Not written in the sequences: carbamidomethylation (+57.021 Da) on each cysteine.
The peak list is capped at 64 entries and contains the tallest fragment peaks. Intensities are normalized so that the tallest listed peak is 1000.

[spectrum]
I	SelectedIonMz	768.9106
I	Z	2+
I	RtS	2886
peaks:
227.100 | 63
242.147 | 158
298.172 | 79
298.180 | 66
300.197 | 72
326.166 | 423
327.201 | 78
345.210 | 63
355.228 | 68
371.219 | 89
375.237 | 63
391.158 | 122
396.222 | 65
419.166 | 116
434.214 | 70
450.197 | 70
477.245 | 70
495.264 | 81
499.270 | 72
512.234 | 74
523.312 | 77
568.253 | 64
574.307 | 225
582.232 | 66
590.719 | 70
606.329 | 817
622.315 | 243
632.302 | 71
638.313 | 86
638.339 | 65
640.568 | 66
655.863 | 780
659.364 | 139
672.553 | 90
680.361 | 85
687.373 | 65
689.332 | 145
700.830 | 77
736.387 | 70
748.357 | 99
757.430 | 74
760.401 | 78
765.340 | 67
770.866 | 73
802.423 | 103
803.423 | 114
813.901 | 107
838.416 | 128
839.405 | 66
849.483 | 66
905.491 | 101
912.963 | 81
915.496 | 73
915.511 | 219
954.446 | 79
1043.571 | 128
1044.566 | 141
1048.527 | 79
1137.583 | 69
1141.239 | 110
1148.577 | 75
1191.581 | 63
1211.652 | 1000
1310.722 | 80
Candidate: PEVPAQLLDAEGAVK
Est. probability: 85%
Modifications: none; Monoisotopic mass: 1535.8195 Da; Mass error: -8.4 ppm; Backbone bonds with an ion: 7 of 14; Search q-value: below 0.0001; Measured neutral mass: 1535.807 Da; Order not shown by the fragments: P1-E2, P4-A5, A10-K15
Peaks accounted for: 227.100 -> b2+, 242.147 -> int(QL), 298.172 -> a3+, 326.166 -> b3+, 355.228 -> int(QLL), 396.222 -> int(VPAQ), 574.307 -> y6+, 606.329 -> y12++, 622.315 -> b6+, 655.863 -> y13++, 689.332 -> y7+, 760.401 -> parent-NH3++, 802.423 -> y8+, 915.511 -> y9+, 1043.571 -> y10+, 1044.566 -> y10+ isotope, 1211.652 -> y12+, 1310.722 -> y13+

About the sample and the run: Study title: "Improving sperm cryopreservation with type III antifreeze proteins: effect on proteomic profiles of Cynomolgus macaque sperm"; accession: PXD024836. Experimental condition: organism: Macaca fascicularis; material: sperm. The peptides come from proteins digested with trypsin. Instrument used: timsTOF Pro.